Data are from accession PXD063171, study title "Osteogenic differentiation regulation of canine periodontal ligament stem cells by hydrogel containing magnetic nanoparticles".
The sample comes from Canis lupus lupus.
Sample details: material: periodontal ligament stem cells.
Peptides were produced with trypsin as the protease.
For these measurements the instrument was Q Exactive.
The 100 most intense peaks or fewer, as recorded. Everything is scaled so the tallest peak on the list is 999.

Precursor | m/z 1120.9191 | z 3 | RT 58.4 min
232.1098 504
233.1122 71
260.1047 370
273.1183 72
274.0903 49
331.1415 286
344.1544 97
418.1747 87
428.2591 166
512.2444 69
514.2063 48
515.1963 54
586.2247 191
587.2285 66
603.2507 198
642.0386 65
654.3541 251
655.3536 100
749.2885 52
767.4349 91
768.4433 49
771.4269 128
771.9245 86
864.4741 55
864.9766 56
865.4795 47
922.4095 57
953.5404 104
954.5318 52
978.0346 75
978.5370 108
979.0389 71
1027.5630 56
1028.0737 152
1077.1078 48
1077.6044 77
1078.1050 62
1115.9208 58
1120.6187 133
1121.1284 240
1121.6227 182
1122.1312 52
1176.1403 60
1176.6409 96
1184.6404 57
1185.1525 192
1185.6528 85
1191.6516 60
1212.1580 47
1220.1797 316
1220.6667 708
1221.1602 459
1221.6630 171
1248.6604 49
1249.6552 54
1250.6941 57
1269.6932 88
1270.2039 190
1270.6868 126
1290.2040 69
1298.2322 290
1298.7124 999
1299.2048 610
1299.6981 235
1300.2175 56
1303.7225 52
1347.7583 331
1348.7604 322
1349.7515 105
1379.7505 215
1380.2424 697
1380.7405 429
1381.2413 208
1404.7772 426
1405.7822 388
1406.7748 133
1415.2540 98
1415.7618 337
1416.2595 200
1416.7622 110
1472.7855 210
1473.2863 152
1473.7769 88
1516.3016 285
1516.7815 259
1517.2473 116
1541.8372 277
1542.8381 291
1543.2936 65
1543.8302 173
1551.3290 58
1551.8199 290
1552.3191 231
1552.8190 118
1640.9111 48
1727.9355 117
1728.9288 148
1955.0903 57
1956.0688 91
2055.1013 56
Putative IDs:
* C(+57.02)VASNAYGVAQSVVNLSVHGPPTVSVLPEGPVR (confidence 0.99)
Formula: C147H238N42O46S | Mass error: +1.7 ppm | Share of listed intensity explained: 46% | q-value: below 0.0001 | Measured neutral mass: 3359.735 Da | Stretches of unproven order: C1-V2, Q11-S12, N15-L16, P22-V24, S25-V26, P28-E29, G30-R33
Matched peaks:
m/z 428.26: y4
m/z 654.35: y6
m/z 767.43: y7
m/z 953.54: y9
m/z 1250.69: y12
m/z 1347.76: y13
m/z 1404.78: y14
m/z 1541.84: y15
m/z 771.43: y15 2+
m/z 1640.91: y16
m/z 1727.94: y17
m/z 864.47: y17 2+
m/z 1955.09: y19
m/z 978.03: y19 2+
m/z 1027.56: y20 2+
m/z 1077.11: y21 2+
m/z 1184.64: y23 2+
m/z 1220.18: y24 2+
m/z 1269.69: y25 2+
m/z 1298.23: y26 2+
m/z 1379.75: y27 2+
m/z 1415.25: y28 2+
m/z 1551.33: y31 2+
m/z 260.10: b2
m/z 331.14: b3
m/z 418.17: b4
m/z 603.25: b6
m/z 922.41: b9
m/z 1176.14: y23-NH3 2+
m/z 1542.84: y31-NH3 2+
m/z 514.21: b5-H2O
m/z 515.20: b5-NH3
m/z 586.22: b6-NH3
m/z 749.29: b7-NH3
m/z 232.11: a2
m/z 273.12: internal-ASN
m/z 344.15: internal-ASNA
m/z 233.11: a2 M+1
m/z 587.23: b6-NH3 M+1
m/z 655.35: y6 M+1
m/z 768.44: y7 M+1
m/z 771.92: y15 2+ M+1
m/z 864.98: y17 2+ M+1
m/z 865.48: y17 2+ M+2
m/z 978.54: y19 2+ M+1
m/z 979.04: y19 2+ M+2
m/z 1077.60: y21 2+ M+1
m/z 1078.11: y21 2+ M+2
m/z 1176.64: y23-NH3 2+ M+1
m/z 1270.20: y25 2+ M+1
m/z 1348.76: y13 M+1
m/z 1405.78: y14 M+1
m/z 1406.77: y14 M+2
m/z 1728.93: y17 M+1